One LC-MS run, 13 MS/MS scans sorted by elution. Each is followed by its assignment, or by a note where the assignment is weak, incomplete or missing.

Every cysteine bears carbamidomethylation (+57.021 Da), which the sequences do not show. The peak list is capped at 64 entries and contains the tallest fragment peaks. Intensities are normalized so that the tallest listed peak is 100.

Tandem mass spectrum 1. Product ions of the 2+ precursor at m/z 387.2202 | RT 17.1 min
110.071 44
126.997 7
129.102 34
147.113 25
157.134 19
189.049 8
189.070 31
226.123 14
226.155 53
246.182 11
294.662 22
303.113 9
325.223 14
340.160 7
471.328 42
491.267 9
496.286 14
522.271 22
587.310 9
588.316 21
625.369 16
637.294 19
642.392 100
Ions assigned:
- y_1, 147.113
- y_2, 246.182
- y_4, 471.328
- y_6, 642.392
- b_2, 189.070
- b_3, 303.113
- y_1-H2O, 129.102
- y_6-NH3, 625.369
- internal PK, 226.155
- internal PKV, 325.223
Candidate peptides:
  MGNPKVK - 98%
Elemental formula: C33H60N10O9S | Precursor error: -0.9 ppm | Bond coverage: 5 of 6 | Peptide ends: one end was not made by the enzyme

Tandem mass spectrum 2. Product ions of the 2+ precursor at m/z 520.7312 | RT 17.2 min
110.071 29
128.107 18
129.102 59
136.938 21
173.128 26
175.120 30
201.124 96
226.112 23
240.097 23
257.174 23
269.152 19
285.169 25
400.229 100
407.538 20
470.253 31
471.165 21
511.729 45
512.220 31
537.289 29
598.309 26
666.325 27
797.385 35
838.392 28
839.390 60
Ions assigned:
- y_1, 175.120
- y_3, 400.229
- y_4, 537.289
- y_4++, 269.152
- y_5, 666.325
- y_6, 797.385
- y_2-H2O, 285.169
- precursor-H2O++, 511.729
- precursor-NH3++, 512.220
- immonium H, 110.071
Candidate peptides:
  QDMEHPQR - 99%
Elemental formula: C41H65N15O15S | Precursor error: -2.6 ppm | Bond coverage: 5 of 7 | Protein: Zyxin (ZYX, Q15942) | Peptide ends: one end was not made by the enzyme

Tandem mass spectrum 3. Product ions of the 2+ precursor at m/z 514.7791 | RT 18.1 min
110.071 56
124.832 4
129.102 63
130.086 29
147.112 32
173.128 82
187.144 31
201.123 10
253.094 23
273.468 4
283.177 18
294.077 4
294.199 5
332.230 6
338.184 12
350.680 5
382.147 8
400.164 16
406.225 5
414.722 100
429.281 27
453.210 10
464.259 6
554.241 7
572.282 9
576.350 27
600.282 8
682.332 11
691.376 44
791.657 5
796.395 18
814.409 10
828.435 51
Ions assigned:
- y_1, 147.112
- y_3, 332.230
- y_4, 429.281
- y_5, 576.350
- y_6, 691.376
- y_7, 828.435
- y_7++, 414.722
- y_8++, 464.259
- b_2, 201.123
- b_3, 338.184
- b_4, 453.210
- b_5, 600.282
- y_1-H2O, 129.102
- y_1-NH3, 130.086
- a_2, 173.128
- a_5, 572.282
- internal HD, 253.094
- internal PGK, 283.177
- internal HDF, 400.164
- immonium H, 110.071
Candidate peptides:
  TVHDFPGKK - 99%
Elemental formula: C47H73N13O13 | Precursor error: -1.4 ppm | Bond coverage: 7 of 8 | Protein: Complement C3 (C3, P01024) | Peptide ends: one end was not made by the enzyme

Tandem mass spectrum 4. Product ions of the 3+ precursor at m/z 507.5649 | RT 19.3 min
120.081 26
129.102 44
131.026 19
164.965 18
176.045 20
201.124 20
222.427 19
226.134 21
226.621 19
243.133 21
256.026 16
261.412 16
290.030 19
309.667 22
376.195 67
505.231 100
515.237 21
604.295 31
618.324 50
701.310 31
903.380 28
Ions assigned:
- y_3, 376.195
- y_4, 505.231
- y_5, 618.324
- y_5++, 309.667
- b_5, 515.237
- b_7, 701.310
- b_9, 903.380
- internal LE, 243.133
Candidate peptides:
  KADAEGESDLENSR - 90%
Elemental formula: C59H97N19O28 | Precursor error: -1.4 ppm | Bond coverage: 5 of 13 | Protein: Talin-1 (TLN1, Q9Y490) | Peptide ends: one end was not made by the enzyme

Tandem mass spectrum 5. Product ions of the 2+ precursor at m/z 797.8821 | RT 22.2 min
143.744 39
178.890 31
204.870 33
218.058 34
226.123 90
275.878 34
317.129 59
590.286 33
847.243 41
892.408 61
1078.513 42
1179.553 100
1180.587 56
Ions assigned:
- y_8, 892.408
- y_10, 1078.513
- y_11, 1179.553
- y_11++, 590.286
- b_2, 218.058
- b_3, 317.129
Candidate peptides:
  GCVVTSVESNSN(deam)GRK - 65%
  GCVVTSVESN(deam)SNGRK - 20%
  something unlisted - 15%
The peaks do not settle the modification site.
Protein: Pleckstrin (PLEK, P08567)

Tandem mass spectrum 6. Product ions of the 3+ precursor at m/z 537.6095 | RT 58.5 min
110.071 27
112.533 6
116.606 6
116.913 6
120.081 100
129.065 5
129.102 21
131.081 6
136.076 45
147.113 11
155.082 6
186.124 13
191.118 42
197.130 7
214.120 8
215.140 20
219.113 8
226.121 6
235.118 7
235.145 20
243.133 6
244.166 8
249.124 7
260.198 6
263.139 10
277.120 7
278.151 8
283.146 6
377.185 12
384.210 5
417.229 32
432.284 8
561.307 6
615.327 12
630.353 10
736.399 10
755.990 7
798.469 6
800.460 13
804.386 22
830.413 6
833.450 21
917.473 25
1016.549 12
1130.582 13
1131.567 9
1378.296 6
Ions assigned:
- y_1, 147.113
- y_4, 561.307
- y_6, 804.386
- y_7, 917.473
- y_8, 1016.549
- y_9, 1130.582
- y_10++, 615.327
- b_2, 219.113
- y_1-H2O, 129.102
- a_2, 191.118
- internal VN-CO, 186.124
- internal VN, 214.120
- internal YV-CO, 235.145
- internal YV, 263.139
- internal YVN, 377.185
- immonium F, 120.081
- immonium Y, 136.076
Candidate peptides:
  AFYVNVLNEEQ(deam)RK - 80%
  AFYVNVLN(deam)EEQRK - 15%
The peaks do not settle the modification site.
Protein: Catalase (CAT, P04040)

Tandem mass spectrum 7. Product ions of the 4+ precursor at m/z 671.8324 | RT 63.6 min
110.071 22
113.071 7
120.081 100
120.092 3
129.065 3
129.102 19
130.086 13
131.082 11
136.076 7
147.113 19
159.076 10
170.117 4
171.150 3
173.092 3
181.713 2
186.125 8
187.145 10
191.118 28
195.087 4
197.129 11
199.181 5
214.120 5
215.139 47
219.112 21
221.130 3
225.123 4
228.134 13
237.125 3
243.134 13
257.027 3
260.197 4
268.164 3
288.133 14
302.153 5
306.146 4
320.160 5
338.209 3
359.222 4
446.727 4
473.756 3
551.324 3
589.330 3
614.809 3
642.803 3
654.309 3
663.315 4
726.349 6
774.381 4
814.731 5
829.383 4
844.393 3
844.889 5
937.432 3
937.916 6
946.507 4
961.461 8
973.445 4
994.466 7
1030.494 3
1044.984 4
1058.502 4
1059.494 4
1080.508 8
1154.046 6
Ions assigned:
- y_1, 147.113
- y_2, 260.197
- y_6++, 359.222
- y_8, 946.507
- y_8++, 473.756
- y_12++, 726.349
- y_14++, 844.393
- y_16++, 961.461
- y_18++, 1058.502
- y_21+++, 814.731
- b_2, 243.134
- y_1-H2O, 129.102
- y_1-NH3, 130.086
- b_2-H2O, 225.123
- b_3-H2O, 338.209
- b_5-H2O, 551.324
- a_2, 215.139
- internal NV-CO, 186.125
- internal GH, 195.087
- internal NV, 214.120
- internal IN, 228.134
- immonium H, 110.071
- immonium F, 120.081
- y_14++ iso1, 844.889
Candidate peptides:
  EIINVGHSFHVNFEDNDN(deam)RSVLK - 60%
  EIINVGHSFHVNFEDN(deam)DNRSVLK - 25%
  something unlisted - 15%
The peaks do not settle the modification site.
Protein: Carbonic anhydrase 1 (CA1, P00915)

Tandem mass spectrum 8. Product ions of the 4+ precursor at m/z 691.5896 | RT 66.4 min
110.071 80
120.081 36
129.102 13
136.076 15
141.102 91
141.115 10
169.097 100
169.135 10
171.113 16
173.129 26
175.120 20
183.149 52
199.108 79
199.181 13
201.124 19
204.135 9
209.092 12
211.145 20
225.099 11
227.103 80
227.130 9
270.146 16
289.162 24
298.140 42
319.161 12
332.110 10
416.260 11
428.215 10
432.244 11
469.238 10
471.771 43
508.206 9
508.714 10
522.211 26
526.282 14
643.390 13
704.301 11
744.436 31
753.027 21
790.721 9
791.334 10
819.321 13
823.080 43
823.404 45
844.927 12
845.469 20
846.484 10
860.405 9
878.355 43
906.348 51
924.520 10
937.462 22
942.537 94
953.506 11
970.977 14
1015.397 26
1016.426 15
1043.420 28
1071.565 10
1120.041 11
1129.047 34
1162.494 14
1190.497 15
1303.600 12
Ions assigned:
- y_1, 175.120
- y_2, 289.162
- y_6, 704.301
- y_7, 819.321
- y_8, 906.348
- y_9, 1043.420
- y_9++, 522.211
- y_10, 1190.497
- b_2, 169.097
- b_3, 298.140
- y_20-NH3++, 1120.041
- a_2, 141.102
- a_3, 270.146
- immonium H, 110.071
- immonium F, 120.081
Candidate peptides:
  APEPISTQSHSVLILFHSDNS(fo)GENR - 35%
  something unlisted - 65%

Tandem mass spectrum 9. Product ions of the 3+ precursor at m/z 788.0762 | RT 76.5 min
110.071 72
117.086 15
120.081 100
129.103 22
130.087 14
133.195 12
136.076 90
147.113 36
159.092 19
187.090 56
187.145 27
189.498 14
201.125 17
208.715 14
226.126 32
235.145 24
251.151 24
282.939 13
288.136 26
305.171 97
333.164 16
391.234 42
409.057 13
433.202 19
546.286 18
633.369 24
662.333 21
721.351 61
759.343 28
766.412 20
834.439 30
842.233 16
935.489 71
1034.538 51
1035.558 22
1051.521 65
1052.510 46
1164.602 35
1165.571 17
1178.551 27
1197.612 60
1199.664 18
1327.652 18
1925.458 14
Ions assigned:
- y_1, 147.113
- y_3, 391.234
- y_6, 721.351
- y_7, 834.439
- y_8, 935.489
- y_9, 1034.538
- y_10, 1197.612
- b_2, 251.151
- b_7, 766.412
- b_10, 1051.521
- b_11, 1164.602
- b_12, 1327.652
- y_1-H2O, 129.103
- y_1-NH3, 130.087
- b_6-H2O, 633.369
- internal TV, 201.125
- immonium H, 110.071
- immonium F, 120.081
- immonium Y, 136.076
Candidate peptides:
  IHTVTVDNGNIYVTLSNEPFK isolated at M+1 - 98%
Elemental formula: C106H165N27O34 | Bond coverage: 10 of 20 | Protein: Rieske domain-containing protein (RFESD, Q8TAC1)

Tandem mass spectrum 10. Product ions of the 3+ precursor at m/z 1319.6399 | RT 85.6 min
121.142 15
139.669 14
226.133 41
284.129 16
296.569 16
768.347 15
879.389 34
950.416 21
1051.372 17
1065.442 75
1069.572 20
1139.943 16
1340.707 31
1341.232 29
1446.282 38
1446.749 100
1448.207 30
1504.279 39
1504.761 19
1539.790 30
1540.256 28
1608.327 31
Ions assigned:
- y_18++, 1069.572
- y_23++, 1340.707
- y_25++, 1446.749
- y_26++, 1504.279
- y_27++, 1539.790
- y_28++, 1608.327
- b_3, 284.129
- b_9, 879.389
- b_10, 950.416
- b_11, 1065.442
Candidate peptides:
  APDAGGCLHADPDLGVLCPTGCQLQEALLQ(deam)QERPIR - 15%
  APDAGGCLHADPDLGVLCPTGCQLQEALLQQ(deam)ERPIR - 15%
  APDAGGCLHADPDLGVLCPTGCQLQ(deam)EALLQQERPIR - 15%
  APDAGGCLHADPDLGVLCPTGCQ(deam)LQEALLQQERPIR - 15%
  something unlisted - 40%
The peaks do not settle the modification site.

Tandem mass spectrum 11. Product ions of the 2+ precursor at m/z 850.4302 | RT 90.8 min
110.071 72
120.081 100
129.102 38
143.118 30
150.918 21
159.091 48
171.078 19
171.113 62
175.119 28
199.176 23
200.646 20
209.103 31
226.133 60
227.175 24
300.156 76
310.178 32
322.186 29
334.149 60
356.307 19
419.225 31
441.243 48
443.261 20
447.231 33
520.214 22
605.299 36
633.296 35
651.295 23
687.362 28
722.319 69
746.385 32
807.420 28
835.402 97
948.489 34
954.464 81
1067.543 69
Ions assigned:
- y_4, 441.243
- y_9, 954.464
- y_10, 1067.543
- b_2, 171.113
- b_3, 300.156
- b_4, 447.231
- b_5, 633.296
- b_6, 746.385
- a_2, 143.118
- a_4, 419.225
- internal HA, 209.103
- internal IHA, 322.186
- immonium H, 110.071
- immonium F, 120.081
- immonium W, 159.091
Candidate peptides:
  LGEFWLGNDNIHALT - 90%
Elemental formula: C78H114N20O23 | Precursor error: +5.5 ppm | Bond coverage: 6 of 14 | Peptide ends: one end was not made by the enzyme

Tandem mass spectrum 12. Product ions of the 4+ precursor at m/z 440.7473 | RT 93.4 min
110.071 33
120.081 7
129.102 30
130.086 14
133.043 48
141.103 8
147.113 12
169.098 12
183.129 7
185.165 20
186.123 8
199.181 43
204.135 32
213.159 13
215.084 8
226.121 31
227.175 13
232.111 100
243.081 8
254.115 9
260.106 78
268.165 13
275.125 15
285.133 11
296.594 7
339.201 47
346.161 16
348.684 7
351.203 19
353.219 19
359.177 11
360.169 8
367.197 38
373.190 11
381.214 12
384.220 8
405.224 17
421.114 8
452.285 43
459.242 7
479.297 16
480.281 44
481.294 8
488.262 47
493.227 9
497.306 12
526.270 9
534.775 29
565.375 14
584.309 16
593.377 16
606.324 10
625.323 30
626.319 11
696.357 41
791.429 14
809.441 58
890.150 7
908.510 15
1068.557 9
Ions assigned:
- y_1, 147.113
- y_2, 204.135
- y_3, 351.203
- y_4, 488.262
- y_5, 625.323
- y_6, 696.357
- y_6++, 348.684
- y_7, 809.441
- y_7++, 405.224
- y_8, 908.510
- y_9, 1068.557
- y_9++, 534.775
- y_10++, 584.309
- b_2, 227.175
- b_4, 381.214
- b_5, 480.281
- y_1-H2O, 129.102
- y_1-NH3, 130.086
- y_2-H2O, 186.123
- a_2, 199.181
- a_4, 353.219
- a_5, 452.285
- internal VL-CO, 185.165
- internal VL, 213.159
- internal VC-CO, 232.111
- internal GN(-nh3)V, 254.115
- internal VC, 260.106
- internal HH, 275.125
- internal HF, 285.133
- internal AHH, 346.161
- internal VCV, 359.177
- internal LGN(-nh3)V, 367.197
- internal LVC, 373.190
- immonium H, 110.071
- immonium F, 120.081
- immonium C(cam), 133.043
Candidate peptides:
  LLGN(-nh3)VLVCVLAHHFGK - 70%
  something unlisted - 30%

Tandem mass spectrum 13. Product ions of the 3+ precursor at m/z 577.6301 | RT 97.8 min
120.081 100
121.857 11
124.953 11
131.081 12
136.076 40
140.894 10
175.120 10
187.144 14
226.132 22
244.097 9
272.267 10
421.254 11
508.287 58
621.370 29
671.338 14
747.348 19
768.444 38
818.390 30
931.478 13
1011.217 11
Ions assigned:
- y_1, 175.120
- y_3, 421.254
- y_4, 508.287
- y_5, 621.370
- y_6, 768.444
- b_6, 671.338
- a_2, 187.144
- immonium F, 120.081
- immonium Y, 136.076
Candidate peptides:
  TLQQAEYEFLSFVR - 90%
Elemental formula: C80H119N19O24 | Precursor error: +0.5 ppm | Bond coverage: 6 of 13 | Protein: Oligoribonuclease, mitochondrial (REXO2, Q9Y3B8) | Peptide ends: one end was not made by the enzyme

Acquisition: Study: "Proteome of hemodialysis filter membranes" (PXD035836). Sample: Homo sapiens. Proteins adsorbed to used hemodialysis filter membranes from end-stage renal disease patients were eluted with a chaotropic buffer and characterised by shotgun proteomics to define a core membrane-bound proteome. The design covers inter-patient variability (one dialyzer per patient, helixone versus standard polysulfone membranes) and intra-patient stability (four dialyzers of one patient over 10 days). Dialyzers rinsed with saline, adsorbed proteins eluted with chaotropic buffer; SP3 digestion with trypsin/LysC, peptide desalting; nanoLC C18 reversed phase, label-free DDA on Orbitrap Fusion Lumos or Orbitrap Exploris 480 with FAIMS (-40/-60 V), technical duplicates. The protease here was trypsin. Peptide fragmentation: HCD.